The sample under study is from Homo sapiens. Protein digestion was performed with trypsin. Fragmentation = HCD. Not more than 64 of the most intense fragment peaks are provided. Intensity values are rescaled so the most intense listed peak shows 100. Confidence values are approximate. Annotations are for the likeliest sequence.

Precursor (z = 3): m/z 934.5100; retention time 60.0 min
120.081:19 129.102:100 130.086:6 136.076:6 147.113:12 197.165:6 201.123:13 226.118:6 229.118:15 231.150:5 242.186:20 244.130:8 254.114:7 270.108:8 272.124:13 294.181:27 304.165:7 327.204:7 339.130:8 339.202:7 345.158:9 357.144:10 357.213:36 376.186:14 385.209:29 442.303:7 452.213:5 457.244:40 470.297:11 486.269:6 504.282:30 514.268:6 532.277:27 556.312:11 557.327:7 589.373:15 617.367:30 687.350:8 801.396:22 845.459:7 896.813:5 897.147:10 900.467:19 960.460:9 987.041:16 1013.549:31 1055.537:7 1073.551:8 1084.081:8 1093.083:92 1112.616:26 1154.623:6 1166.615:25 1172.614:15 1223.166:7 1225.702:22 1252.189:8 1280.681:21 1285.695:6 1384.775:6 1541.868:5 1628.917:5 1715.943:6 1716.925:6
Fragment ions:
y1	147.11
y2	294.18
y3	457.24
y4	556.31
y5	687.35
y6	801.40
y7	900.47
y8	1013.55
y9	1112.62
y10	1225.70
y13	1541.87
y14	1628.92
y15	1715.94
y18^2	987.04
y20^2	1093.08
y21^2	1166.62
y22^2	1223.17
y23^2	1280.68
y24^3	896.81
b2	242.19
b3	357.21
b4	470.30
b5	617.37
b16^2	845.46
y1-18	129.10
y1-17	130.09
y20-18^2	1084.08
b3-18	339.20
a4	442.30
a5	589.37
SI internal	201.12
DL internal	229.12
KD internal	244.13
PDG internal	270.11
LVN internal	327.20
VNM internal	345.16
DLF internal	376.19
KDLF internal	504.28
imm. F	120.08
imm. Y	136.08
y24^3 13C	897.15
Call: IKDLFPDGSISSSTKLVLVNMVYFK (prob. 99%)
Cleavages seen: 19 of 24; Protein's organism: Homo sapiens; Precursor neutral mass: 2800.508 Da